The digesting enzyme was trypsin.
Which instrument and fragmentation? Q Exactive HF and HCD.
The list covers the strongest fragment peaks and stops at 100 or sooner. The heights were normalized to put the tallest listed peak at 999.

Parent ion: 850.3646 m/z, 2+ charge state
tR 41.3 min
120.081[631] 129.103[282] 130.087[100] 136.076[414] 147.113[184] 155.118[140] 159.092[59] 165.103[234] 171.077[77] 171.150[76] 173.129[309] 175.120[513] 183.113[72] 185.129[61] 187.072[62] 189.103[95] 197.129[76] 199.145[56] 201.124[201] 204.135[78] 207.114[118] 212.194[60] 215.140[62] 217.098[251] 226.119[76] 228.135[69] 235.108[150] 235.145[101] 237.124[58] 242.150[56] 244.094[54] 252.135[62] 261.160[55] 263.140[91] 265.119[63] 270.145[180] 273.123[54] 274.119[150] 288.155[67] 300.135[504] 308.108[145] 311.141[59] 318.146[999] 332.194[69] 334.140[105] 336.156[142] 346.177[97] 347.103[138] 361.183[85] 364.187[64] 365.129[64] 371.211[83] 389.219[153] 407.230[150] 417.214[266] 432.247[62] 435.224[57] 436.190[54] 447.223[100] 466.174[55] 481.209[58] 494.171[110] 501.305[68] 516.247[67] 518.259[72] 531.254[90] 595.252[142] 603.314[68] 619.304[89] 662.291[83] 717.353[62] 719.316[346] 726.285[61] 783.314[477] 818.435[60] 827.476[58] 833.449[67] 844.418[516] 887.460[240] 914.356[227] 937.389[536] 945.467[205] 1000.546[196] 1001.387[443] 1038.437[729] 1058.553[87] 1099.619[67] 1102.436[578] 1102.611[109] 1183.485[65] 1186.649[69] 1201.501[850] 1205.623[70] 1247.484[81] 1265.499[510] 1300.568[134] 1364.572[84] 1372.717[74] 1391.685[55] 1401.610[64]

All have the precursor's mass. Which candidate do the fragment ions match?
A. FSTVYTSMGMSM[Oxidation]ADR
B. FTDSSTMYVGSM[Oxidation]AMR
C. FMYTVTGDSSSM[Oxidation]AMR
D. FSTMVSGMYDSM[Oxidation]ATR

A, that is, FSTVYTSMGMSM[Oxidation]ADR.

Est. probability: 98%
Explained peaks: 318.146 b_3-H2O+; 1201.501 y_11-CH4SO+; 1038.437 y_10-CH4SO+; 120.081 Imm-F; 1102.436 y_10+; 937.389 y_9-CH4SO+; 175.120 y_1+; 1265.499 y_11+; 783.314 y_7+; 1001.387 y_9+; 136.076 Imm-Y; 719.316 y_7-CH4SO+; 417.214 b_4-H2O+; 217.098 b_2-H2O+; 914.356 y_8+; 270.145 int(STV-H2O); 407.230 a_4+; 235.108 b_2+; 336.156 b_3+; 595.252 y_5+; 1300.568 y_12-CH4SO+; 207.114 a_2+; 346.177 int(TVY-H2O); 531.254 y_5-CH4SO+; 361.183 y_3+; 1364.572 y_12+; 662.291 y_6-CH4SO+; 1247.484 y_11-H2O+; 288.155 int(STV); 1401.610 y_13-CH4SO+; 364.187 int(TVY); 435.224 b_4+; 273.123 y_2-NH3+